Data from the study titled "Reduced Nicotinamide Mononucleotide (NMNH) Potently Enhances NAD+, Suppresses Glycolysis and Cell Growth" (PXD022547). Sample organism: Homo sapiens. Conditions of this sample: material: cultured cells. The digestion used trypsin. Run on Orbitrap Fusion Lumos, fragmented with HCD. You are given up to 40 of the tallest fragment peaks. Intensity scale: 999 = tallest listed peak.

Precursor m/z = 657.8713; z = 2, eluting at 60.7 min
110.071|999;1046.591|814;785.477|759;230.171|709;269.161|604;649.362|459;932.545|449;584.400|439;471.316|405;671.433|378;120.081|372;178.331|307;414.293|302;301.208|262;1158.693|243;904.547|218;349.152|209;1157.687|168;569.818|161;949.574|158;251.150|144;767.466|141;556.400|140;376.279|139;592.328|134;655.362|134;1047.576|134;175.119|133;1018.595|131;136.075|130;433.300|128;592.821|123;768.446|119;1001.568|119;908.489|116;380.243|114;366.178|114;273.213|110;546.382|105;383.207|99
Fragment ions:
m/z 269.161: y2 +HL
m/z 383.207: y3 +N
m/z 366.178: y6^2 +SNF
m/z 301.208: b1 +[+229.1629]-A
m/z 414.293: b2 +I
m/z 471.316: b3 +G
m/z 584.400: b4 +I
m/z 671.433: b5 +S
m/z 785.477: b6 +N
m/z 932.545: b7 +F
m/z 1046.591: b8 +N
m/z 592.328: b9^2 +H
m/z 251.150: y2-18
m/z 767.466: b6-18
m/z 768.446: b6-17
m/z 273.213: a1
m/z 904.547: a7
m/z 1018.595: a8
m/z 649.362: prec-17^2
m/z 349.152: internal SNF
m/z 110.071: H immonium
m/z 120.081: F immonium
m/z 230.171: tag ion
Possible identities:
1) [+229.1629]-AIGISNFNHL (99%)
Modifications: a TMT 6/10/11-plex tag on the N-terminus; Theoretical neutral mass: 1313.7295 Da; Precursor mass error: -1.1 ppm; Matched intensity: 77%; Bonds covered: 9 of 9; Source protein: Aldo-keto reductase family 1 member B1 (AKR1B1, P15121); Location: 156-165; Species: Homo sapiens; Precursor neutral mass: 1313.728 Da